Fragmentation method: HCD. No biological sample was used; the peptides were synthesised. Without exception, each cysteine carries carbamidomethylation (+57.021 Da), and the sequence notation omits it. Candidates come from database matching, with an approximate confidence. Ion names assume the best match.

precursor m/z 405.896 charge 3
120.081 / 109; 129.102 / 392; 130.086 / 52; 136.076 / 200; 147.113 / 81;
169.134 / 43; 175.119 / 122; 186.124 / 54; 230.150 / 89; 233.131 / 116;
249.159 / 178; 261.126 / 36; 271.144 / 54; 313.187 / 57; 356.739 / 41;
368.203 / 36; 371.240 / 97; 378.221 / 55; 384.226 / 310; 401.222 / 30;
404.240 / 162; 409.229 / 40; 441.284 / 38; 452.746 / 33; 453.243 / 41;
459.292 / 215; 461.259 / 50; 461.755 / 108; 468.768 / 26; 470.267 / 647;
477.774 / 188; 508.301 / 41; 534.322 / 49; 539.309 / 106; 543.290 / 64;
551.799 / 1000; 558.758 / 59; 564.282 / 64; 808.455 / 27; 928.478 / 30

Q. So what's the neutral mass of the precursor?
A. A neutral mass of 1214.666 Da follows from (m/z − 1.00728) × 3.

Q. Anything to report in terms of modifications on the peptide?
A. No reportable modification.

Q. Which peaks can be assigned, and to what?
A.
175.119 → y1
371.240 → y3
186.124 → y3++
508.301 → y4
470.267 → y7++
551.799 → y8++
368.203 → y8+++
461.755 → y7-NH3++
543.290 → y8-NH3++
249.159 → a2
120.081 → imm(F)
136.076 → imm(Y)

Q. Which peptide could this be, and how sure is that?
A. {"LYQFRHPVR": "firm"}